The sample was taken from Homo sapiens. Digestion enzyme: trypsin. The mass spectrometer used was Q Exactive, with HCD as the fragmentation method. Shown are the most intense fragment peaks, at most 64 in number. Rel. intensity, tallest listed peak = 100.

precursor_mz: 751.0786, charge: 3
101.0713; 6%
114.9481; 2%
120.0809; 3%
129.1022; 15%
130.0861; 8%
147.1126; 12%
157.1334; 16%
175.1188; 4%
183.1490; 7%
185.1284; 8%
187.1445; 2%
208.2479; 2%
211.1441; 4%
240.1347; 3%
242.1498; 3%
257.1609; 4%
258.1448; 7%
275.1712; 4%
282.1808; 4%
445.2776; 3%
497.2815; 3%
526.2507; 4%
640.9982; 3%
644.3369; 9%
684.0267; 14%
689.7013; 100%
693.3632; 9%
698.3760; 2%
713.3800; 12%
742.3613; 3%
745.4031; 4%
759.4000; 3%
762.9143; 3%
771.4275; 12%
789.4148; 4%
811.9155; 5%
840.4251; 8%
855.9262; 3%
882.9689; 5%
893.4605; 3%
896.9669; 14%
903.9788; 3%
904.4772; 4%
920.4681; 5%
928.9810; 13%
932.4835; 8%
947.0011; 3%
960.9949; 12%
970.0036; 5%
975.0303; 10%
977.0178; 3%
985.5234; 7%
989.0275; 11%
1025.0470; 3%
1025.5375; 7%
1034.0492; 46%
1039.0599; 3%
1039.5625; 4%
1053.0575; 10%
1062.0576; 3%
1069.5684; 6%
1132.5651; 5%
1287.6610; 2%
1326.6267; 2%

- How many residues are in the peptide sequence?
  Residues: 21.

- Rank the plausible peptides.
  LAPLAEDVRGNLRGNTEGLQK [99%]

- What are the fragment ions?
  m/z 101.0713: imm Q
m/z 129.1022: y1-H2O
m/z 130.0861: y1-NH3
m/z 147.1126: y1
m/z 157.1334: a2
m/z 183.1490: PL-CO internal
m/z 185.1284: b2
m/z 211.1441: PL internal
m/z 242.1498: LQ internal
m/z 257.1609: y2-H2O
m/z 258.1448: y2-NH3
m/z 275.1712: y2
m/z 282.1808: b3
m/z 445.2776: y4
m/z 526.2507: PLAED internal
m/z 689.7013: y19(3+)
m/z 713.3800: y13-NH3(2+)
m/z 745.4031: parent-NH3(3+)
m/z 762.9143: y14-NH3(2+)
m/z 771.4275: y14(2+)
m/z 789.4148: y7
m/z 893.4605: y16(2+)
m/z 903.9788: b17(2+)
m/z 904.4772: b17(2+) M+1
m/z 920.4681: y17-NH3(2+)
m/z 928.9810: y17(2+)
m/z 932.4835: b18(2+)
m/z 977.0178: y18-NH3(2+)
m/z 985.5234: y18(2+)
m/z 989.0275: b19(2+)
m/z 1025.0470: y19-H2O(2+)
m/z 1025.5375: y19-NH3(2+)
m/z 1034.0492: y19(2+)
m/z 1053.0575: b20(2+)
m/z 1069.5684: y20(2+)